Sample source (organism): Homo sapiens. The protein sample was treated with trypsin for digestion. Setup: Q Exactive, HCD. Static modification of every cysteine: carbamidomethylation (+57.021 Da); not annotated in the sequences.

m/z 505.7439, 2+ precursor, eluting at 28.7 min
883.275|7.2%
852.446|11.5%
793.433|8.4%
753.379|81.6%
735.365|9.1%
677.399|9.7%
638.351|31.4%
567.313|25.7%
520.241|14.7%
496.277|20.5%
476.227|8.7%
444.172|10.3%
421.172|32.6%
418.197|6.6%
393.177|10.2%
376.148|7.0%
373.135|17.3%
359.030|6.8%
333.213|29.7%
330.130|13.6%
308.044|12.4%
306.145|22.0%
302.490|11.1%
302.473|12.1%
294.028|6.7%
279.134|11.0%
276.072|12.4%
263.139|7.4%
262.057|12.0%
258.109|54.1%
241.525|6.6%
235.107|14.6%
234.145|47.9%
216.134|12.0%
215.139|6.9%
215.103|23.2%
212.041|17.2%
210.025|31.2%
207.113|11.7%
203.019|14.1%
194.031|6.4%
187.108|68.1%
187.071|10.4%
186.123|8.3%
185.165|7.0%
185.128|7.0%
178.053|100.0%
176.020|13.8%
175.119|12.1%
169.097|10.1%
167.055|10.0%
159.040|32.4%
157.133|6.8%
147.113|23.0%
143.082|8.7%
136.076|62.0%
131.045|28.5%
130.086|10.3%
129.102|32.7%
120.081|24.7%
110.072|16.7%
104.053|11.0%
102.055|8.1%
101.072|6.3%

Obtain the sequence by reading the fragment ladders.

Precursor (2+) at m/z 505.7439: neutral mass 1009.473 Da.

y series, C-terminal end first, starting from the mass of water plus a proton (19.018):
y1 147.113: +128.095 = K
y2 234.145: +87.032 = S
y3 333.213: +99.068 = V
y4 496.277: +163.064 = Y
y5 567.313: +71.036 = A
y6 638.351: +71.038 = A
y7 753.379: +115.028 = D
y8 852.446: +99.067 = V
Subtract the last y ion from the whole peptide (MH+): 158.03 = D with the terminal +43.01

In the b series, reading runs from the N-terminus and begins at a proton (1.007):
b1 159.040: +158.033 = D with the terminal +43.01
b2 258.109: +99.069 = V
b3 373.135: +115.026 = D
b4 444.172: +71.037 = A

The peptide that matches is [+43.0058]-DVDAAYVSK, with a calculated mass of 1009.472 Da.

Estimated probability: 0.90
Labelled peaks: 129.10 (y1-18) | 130.09 (y1-17) | 131.05 (a1) | 136.08 (Y immonium) | 143.08 (AA internal) | 147.11 (y1) | 159.04 (b1) | 169.10 (VS-18 internal) | 187.07 (DA internal) | 187.11 (VS internal) | 207.11 (AY-28 internal) | 215.10 (VD internal) | 216.13 (y2-18) | 234.15 (y2) | 235.11 (AY internal) | 258.11 (b2) | 263.14 (YV internal) | 306.15 (AAY internal) | 333.21 (y3) | 373.14 (b3) | 421.17 (DAAY internal) | 444.17 (b4) | 496.28 (y4) | 567.31 (y5) | 638.35 (y6) | 735.37 (y7-18) | 753.38 (y7) | 852.45 (y8)